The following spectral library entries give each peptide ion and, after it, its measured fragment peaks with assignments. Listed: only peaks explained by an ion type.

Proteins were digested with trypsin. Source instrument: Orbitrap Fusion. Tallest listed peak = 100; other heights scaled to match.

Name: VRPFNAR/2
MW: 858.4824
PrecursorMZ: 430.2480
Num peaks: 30
157.1087 2 y_1-H2O
158.0927 7 y_1-NH3
175.1194 19 y_1
186.0876 2 internal NA
217.1340 5 internal PF-CO
229.1300 3 y_2-NH3
239.1507 70 b_2-NH3
245.1288 4 internal PF
246.1564 3 y_2
256.1772 20 b_2
302.6642 17 y_5^2+
307.6745 2 b_5^2+
343.1731 5 y_3-NH3
359.1721 8 internal PFN
360.1992 5 y_3
372.2018 8 y_6-NH3^2+
380.7151 6 y_6^2+
421.2447 2 parent-H2O^2+
421.7367 3 parent-NH3^2+
472.3040 2 a_4
490.2423 1 y_4-NH3
500.2993 5 b_4
507.2687 10 y_4
586.3488 2 a_5
587.2957 10 y_5-NH3
604.3218 100 y_5
614.3424 12 b_5
657.3850 13 a_6
685.3806 6 b_6
743.3975 6 y_6-NH3
Certainty: 0.99

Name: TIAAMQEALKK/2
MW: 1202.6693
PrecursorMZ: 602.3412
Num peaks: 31
129.1023 15 y_1-H2O
130.0859 1 y_1-NH3
143.0815 1 internal AA
147.1124 6 y_1
187.1439 100 a_2
215.1388 25 b_2
242.1859 2 internal LK
257.1956 1 y_2-H2O
258.1075 1 internal QE
260.1058 4 internal MQ
274.1230 1 internal AAM
275.2079 7 y_2
286.1760 9 b_3
329.1454 4 internal QEA
331.1421 1 internal AMQ
357.2127 3 b_4
388.2910 4 y_3
389.1479 1 internal MQE
424.2391 2 y_7^2+
442.2289 2 internal QEAL
459.3294 6 y_4
459.7571 2 y_8^2+
460.1863 8 internal AMQE
495.2759 2 y_9^2+
588.3716 6 y_5
698.4235 2 y_6-H2O
699.4033 2 y_6-NH3
716.4316 6 y_6
847.4709 13 y_7
918.5061 18 y_8
989.5419 46 y_9
Certainty: 0.99